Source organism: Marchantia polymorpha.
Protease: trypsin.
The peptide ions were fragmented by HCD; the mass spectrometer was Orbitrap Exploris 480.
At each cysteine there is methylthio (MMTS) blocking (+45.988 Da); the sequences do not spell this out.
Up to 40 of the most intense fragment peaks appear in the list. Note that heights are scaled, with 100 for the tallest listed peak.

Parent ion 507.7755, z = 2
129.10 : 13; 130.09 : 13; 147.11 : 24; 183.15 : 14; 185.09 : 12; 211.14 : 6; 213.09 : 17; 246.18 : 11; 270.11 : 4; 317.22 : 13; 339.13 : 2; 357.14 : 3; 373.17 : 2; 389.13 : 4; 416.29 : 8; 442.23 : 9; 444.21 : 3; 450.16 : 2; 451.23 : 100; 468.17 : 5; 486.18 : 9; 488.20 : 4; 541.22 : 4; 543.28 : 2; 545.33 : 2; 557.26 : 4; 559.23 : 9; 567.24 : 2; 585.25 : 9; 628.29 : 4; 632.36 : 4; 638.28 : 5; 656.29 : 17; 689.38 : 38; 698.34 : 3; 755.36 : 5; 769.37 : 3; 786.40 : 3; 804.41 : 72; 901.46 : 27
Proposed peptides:
* LPDGSEVAVK [0.99]
Modifications: none
Calculated monoisotopic mass: 1013.5393 Da
Mass error: -2.8 ppm
Intensity explained: 86%
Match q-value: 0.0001
Order not shown by the fragments: none
Ion assignments:
129.10 y1-H2O
130.09 y1-NH3
147.11 y1
183.15 a2
185.09 int(PD-CO)
211.14 b2
213.09 int(PD)
246.18 y2
270.11 int(PDG)
317.22 y3
357.14 int(PDGS)
373.17 int(GSEV)
389.13 int(DGSE)
416.29 y4
442.23 y9-H2O 2+
451.23 y9 2+
486.18 int(PDGSE)
545.33 y5
585.25 int(PDGSEV)
632.36 y6
689.38 y7
698.34 b7
769.37 b8
786.40 y8-H2O
804.41 y8
901.46 y9